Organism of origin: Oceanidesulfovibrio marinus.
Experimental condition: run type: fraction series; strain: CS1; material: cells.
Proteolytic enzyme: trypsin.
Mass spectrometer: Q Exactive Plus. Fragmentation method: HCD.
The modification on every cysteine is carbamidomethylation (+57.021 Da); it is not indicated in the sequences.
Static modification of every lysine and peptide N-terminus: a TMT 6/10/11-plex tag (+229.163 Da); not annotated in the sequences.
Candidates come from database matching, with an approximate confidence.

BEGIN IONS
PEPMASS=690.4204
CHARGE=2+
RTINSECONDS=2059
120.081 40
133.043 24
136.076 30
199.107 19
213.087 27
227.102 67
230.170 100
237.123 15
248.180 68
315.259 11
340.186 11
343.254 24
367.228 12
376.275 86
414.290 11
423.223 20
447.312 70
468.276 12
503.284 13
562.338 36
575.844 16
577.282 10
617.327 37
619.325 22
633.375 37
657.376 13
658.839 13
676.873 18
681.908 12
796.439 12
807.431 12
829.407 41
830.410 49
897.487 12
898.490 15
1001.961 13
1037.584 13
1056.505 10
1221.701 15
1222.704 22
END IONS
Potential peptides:
* LANELYAK 99%
Elemental formula: C58[13C]8H108N12[15N]2O17
Share of listed intensity explained: 34%
Backbone bonds with an ion: 5 of 7
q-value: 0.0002
Neutral mass: 1378.826 Da
Residues whose order the peaks leave open: N3-E4, L5-Y6
Ions assigned: 230.170 = whole tag | 376.275 = y1 | 447.312 = y2 | 136.076 = Y immonium | 343.254 = b1 | 1037.584 = y7 | 657.376 = b4 | 681.908 = precursor-NH3(2+) | 315.259 = a1 | 414.290 = b2